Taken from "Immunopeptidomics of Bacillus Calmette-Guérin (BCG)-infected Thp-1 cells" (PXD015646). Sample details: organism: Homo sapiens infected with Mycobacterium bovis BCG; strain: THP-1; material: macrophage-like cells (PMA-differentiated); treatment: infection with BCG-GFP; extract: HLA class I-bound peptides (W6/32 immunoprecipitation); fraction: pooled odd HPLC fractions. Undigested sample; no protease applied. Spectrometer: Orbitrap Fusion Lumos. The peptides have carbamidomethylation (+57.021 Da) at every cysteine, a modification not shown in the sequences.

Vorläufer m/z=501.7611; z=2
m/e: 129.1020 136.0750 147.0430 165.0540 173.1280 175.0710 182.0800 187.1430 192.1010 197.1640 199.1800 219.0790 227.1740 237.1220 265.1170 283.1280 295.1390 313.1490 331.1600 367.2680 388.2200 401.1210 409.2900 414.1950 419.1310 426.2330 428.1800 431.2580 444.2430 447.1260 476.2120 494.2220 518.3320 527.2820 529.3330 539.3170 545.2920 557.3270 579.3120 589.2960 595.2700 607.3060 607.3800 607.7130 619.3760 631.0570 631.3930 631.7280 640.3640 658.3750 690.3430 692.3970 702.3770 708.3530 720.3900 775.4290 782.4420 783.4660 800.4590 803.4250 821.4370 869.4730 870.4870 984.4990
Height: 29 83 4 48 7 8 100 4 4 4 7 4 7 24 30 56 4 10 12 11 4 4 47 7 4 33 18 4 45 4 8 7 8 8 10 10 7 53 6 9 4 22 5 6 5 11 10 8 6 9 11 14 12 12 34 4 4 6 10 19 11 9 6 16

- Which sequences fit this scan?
  DSKLIYTY (high)

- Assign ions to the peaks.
  136.0750 -> imm Y; 175.0710 -> a2; 182.0800 -> y1; 199.1800 -> int LI-CO; 227.1740 -> int LI; 265.1170 -> y2-H2O; 283.1280 -> y2; 313.1490 -> b3-H2O; 331.1600 -> b3; 426.2330 -> b4-H2O; 428.1800 -> y3-H2O; 444.2430 -> b4; 518.3320 -> int KLIY; 529.3330 -> a5; 539.3170 -> b5-H2O; 557.3270 -> b5; 692.3970 -> a6; 702.3770 -> b6-H2O; 720.3900 -> b6; 782.4420 -> y6-H2O; 800.4590 -> y6; 803.4250 -> b7-H2O; 821.4370 -> b7; 869.4730 -> y7-H2O

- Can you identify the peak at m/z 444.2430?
  The m/z 444.2430 peak is b4, meaning the first 4 residues (DSKL), charge 1+.

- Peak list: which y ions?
  y1, y2 and y6.

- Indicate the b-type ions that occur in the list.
  b3, b4, b5, b6 and b7.